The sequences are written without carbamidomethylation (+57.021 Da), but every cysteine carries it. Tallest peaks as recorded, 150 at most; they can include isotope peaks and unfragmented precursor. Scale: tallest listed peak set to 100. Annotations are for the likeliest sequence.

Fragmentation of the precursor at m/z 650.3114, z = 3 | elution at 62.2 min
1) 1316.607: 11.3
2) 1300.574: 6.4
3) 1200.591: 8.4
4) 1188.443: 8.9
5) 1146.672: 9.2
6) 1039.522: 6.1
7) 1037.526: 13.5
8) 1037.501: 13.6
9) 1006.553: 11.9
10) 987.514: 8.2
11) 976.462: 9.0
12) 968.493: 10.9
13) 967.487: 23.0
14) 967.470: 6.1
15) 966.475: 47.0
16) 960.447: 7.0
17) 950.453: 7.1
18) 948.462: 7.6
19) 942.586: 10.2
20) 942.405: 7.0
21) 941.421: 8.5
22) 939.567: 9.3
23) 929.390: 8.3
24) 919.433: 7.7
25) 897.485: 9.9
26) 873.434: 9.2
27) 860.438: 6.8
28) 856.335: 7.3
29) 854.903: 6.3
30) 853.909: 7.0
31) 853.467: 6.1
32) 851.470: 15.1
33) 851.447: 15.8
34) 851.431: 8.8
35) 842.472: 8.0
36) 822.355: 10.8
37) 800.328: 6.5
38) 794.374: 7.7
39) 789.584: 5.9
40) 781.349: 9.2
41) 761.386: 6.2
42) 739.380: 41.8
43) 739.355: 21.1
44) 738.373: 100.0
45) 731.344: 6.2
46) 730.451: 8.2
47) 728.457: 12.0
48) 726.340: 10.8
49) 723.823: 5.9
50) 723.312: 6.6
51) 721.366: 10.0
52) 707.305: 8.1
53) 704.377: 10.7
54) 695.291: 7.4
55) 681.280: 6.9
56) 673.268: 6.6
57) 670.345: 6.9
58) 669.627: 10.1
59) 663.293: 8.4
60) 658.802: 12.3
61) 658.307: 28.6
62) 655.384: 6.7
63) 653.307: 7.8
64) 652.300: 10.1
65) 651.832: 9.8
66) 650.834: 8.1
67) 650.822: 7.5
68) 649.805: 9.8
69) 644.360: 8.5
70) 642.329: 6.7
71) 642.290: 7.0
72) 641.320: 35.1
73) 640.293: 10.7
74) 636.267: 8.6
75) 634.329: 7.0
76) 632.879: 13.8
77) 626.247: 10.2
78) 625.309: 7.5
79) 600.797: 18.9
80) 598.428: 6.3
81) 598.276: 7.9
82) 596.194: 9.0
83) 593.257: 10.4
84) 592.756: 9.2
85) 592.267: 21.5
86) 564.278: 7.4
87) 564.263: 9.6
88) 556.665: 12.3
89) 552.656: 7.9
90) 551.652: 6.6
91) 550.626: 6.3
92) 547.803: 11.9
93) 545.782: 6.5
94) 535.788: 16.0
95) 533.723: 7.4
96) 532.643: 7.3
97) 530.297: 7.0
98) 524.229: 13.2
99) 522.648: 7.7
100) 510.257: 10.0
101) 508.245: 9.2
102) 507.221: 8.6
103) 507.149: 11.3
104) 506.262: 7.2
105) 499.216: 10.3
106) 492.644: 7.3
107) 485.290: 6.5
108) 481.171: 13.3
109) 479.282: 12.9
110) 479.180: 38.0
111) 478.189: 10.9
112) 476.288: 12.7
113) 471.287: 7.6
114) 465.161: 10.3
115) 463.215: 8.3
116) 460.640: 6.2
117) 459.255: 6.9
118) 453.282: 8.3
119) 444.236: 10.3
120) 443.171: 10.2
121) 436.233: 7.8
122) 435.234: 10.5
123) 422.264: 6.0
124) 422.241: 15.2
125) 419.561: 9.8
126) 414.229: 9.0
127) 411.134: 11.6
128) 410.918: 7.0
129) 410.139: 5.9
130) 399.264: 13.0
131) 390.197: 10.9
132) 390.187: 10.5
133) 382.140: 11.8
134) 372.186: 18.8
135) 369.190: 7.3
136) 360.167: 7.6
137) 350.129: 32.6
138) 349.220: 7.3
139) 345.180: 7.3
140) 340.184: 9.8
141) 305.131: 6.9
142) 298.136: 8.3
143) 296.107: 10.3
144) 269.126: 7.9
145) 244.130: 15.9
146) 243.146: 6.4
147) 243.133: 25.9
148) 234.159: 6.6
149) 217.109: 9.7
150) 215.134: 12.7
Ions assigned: 641.320 = y5 | 738.373 = y6 +P | 851.470 = y7 +L | 966.475 = y8 +D | 1037.526 = y9 +A | 1200.591 = y10 +Y | 600.797 = y10^2 | 658.307 = y11^2 +D | 723.823 = y12^2 +M | 853.909 = y14^2 +FL | 243.133 = b2 +LE | 390.197 = b3 +F | 634.329 = b5 +LM | 721.366 = y6-NH3 | 948.462 = y8-H2O | 510.257 = y9-H2O^2 | 372.186 = b3-H2O | 731.344 = b6-H2O | 215.134 = a2 | 410.139 = MDY internal | 463.215 = YADL internal | 465.161 = DYAD internal | 481.171 = MDYA internal | 592.267 = PHEDI internal | 642.329 = y5 M+1 | 739.380 = y6 M+1 | 967.470 = y8 M+1 | 967.487 = y8 M+1 | 968.493 = y8 M+2
Interpretation: LEFLMDYADLPHEDIK
Estimated confidence: almost certain
Molecular formula: C89H133N19O28S
Cleavages seen: 10 of 15
Precursor neutral mass: 1947.912 Da
Order not shown by the fragments: L1-E2, H12-K16

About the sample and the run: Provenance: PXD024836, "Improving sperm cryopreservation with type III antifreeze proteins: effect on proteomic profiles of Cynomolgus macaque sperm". Cleaved with trypsin. The mass spectrometer was timsTOF Pro.